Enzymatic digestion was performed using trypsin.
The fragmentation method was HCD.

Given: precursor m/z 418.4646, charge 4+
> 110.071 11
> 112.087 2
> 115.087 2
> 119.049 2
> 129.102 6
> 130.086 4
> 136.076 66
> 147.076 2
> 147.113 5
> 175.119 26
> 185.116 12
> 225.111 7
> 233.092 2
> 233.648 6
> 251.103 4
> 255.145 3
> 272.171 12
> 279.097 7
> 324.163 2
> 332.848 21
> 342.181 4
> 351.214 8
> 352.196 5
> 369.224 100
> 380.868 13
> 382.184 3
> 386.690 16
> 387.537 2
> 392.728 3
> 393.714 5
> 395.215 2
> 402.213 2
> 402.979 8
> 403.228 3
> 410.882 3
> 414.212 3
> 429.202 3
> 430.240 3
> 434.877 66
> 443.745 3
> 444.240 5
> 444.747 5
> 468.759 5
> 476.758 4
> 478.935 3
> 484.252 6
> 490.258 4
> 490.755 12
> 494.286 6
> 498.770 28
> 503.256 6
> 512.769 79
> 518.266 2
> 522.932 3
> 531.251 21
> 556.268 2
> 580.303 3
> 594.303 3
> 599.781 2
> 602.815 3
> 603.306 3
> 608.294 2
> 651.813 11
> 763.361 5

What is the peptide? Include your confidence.
SSRAEVRTHYDPPR (0.99)

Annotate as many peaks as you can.
175.119: y1 +R
272.171: y2 +P
369.224: y3 +P
185.116: y3++
484.252: y4 +D
324.163: y5++ +Y
380.868: y9+++
402.213: b4
531.251: b5 +E
393.714: b7++ +VR
444.240: b8++ +T
512.769: b9++ +H
342.181: b9+++
594.303: b10++ +Y
651.813: b11++ +D
434.877: b11+++
255.145: y2-NH3
351.214: y3-H2O
352.196: y3-NH3
147.076: a2
503.256: a5
414.212: p-NH3++++
251.103: internal-YD-CO
279.097: internal-YD
395.215: internal-RTH
494.286: internal-VRTH
110.071: immonium H
112.087: immonium R-NH3
136.076: immonium Y

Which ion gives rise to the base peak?
m/z: 369.224 | Ion: y3 | Description: the last 3 residues (PPR), charge 1+

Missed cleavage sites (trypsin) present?
2, C-terminal to R3 and R7.